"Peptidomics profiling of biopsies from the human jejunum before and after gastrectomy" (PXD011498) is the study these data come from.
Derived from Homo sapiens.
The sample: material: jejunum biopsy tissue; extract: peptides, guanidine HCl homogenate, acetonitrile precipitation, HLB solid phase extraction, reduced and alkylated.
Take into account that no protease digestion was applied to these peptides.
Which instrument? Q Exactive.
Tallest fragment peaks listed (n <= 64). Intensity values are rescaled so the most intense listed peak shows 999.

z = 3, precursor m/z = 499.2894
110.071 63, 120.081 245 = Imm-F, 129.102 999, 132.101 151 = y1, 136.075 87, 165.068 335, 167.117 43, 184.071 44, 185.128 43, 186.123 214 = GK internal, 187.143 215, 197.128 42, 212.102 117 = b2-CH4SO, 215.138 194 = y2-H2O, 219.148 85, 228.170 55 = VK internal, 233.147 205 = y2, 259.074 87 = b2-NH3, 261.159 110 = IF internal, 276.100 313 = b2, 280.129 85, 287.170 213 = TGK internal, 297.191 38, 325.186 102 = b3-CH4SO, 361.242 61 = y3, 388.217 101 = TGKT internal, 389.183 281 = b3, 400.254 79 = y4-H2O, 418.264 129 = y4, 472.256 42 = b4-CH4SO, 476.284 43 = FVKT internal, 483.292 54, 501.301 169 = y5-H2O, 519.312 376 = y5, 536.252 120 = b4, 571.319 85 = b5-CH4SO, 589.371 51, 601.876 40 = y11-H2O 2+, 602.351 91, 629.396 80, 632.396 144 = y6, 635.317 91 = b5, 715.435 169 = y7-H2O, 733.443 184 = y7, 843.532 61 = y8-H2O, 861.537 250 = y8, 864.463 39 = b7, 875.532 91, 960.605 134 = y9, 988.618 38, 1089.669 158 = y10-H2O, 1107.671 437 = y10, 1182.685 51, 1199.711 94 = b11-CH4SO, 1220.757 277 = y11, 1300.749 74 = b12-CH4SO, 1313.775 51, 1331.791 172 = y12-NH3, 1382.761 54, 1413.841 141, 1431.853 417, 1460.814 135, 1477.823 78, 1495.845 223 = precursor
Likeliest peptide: M(ox)QIFVKTLTGKTI
Probability correct: 0.99
Alternative assignments: none
Share of listed intensity explained: 64%; Bond coverage: 11 of 12; Precursor neutral mass: 1494.846 Da; Order not fixed by the main ion series: M1-Q2